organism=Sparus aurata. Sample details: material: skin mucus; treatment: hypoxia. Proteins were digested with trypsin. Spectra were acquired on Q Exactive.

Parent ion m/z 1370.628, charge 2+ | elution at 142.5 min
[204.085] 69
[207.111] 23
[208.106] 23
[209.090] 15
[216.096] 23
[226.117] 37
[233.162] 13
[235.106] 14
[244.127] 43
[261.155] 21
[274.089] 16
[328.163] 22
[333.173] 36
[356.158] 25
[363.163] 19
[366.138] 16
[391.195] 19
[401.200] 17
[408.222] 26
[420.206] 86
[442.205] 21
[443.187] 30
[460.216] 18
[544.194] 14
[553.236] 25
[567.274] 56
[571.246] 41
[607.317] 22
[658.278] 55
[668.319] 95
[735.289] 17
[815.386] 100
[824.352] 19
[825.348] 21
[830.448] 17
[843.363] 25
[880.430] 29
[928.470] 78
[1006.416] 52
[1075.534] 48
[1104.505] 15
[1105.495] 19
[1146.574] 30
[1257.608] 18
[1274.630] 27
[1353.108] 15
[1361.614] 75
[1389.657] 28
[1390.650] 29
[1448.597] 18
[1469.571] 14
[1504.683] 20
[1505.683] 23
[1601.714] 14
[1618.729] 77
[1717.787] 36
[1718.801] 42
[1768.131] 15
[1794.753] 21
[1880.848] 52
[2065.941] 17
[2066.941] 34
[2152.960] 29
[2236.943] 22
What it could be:
- QPFSQSGQYVNDDQAFLFTFSGEK, very high
PTMs: none
Chemical formula: C124H174N30O41
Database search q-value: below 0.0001
Fragment assignments: 333.173 y3, 420.206 y4, 567.274 y5, 668.319 y6, 815.386 y7, 928.470 y8, 1075.534 y9, 1146.574 y10, 1274.630 y11, 1389.657 y12, 1504.683 y13, 1618.729 y14, 1717.787 y15, 1880.848 y16, 2065.941 y18, 2152.960 y19, 226.117 b2, 460.216 b4, 1257.608 y11-NH3, 208.106 b2-H2O, 209.090 b2-NH3, 356.158 b3-NH3, 442.205 b4-H2O, 443.187 b4-NH3, 571.246 b5-NH3, 658.278 b6-NH3, 843.363 b8-NH3, 1006.416 b9-NH3, 1104.505 b10-H2O, 1105.495 b10-NH3, 1448.597 b13-H2O, 1794.753 b16-H2O, 1361.614 prec-H2O^2, 207.111 internal FS-CO, 216.096 internal SQ, 235.106 internal FS, 363.163 internal FSQ, 391.195 internal QYV, 408.222 internal FLF, 1390.650 y12 isotope, 1505.683 y13 isotope, 1718.801 y15 isotope, 2066.941 y18 isotope